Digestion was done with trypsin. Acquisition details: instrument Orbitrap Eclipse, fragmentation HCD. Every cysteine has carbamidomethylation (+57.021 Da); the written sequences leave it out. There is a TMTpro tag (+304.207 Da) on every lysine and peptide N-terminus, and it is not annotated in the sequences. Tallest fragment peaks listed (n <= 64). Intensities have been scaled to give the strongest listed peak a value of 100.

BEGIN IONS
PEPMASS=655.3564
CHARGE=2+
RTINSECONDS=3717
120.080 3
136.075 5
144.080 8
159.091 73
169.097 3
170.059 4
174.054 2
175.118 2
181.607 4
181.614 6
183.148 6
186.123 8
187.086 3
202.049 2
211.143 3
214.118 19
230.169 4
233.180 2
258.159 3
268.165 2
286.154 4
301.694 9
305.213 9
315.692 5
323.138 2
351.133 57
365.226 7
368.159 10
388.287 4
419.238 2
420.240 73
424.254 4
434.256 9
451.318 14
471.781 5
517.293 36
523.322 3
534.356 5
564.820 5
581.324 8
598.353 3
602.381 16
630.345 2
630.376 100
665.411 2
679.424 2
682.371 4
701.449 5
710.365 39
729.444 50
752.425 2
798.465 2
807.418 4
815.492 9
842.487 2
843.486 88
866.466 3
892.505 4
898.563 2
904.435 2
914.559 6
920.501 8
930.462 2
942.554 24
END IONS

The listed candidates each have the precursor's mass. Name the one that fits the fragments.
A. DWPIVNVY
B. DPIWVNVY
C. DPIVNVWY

Result: C, DPIVNVWY. The b and y ions that match come to 1 for A, 3 for B and 7 for C.

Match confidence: 0.98
Fragment assignments: y2 +WY at 368.159 | b1 +D at 420.240 | b2 +P at 517.293 | b3 +I at 630.376 | b4 +V at 729.444 | b5 +N at 843.486 | b6 +V at 942.554 | a3 at 602.381 | a4 at 701.449 | a5 at 815.492 | a6 at 914.559 | internal-PI-CO at 183.148 | internal-VN-CO at 186.123 | internal-PI at 211.143 | internal-VN at 214.118 | internal-VW-CO at 258.159 | internal-VW at 286.154 | internal-PIVN at 424.254 | internal-PIVNV at 523.322 | imm Y at 136.075 | imm W at 159.091 | intact tag at 305.213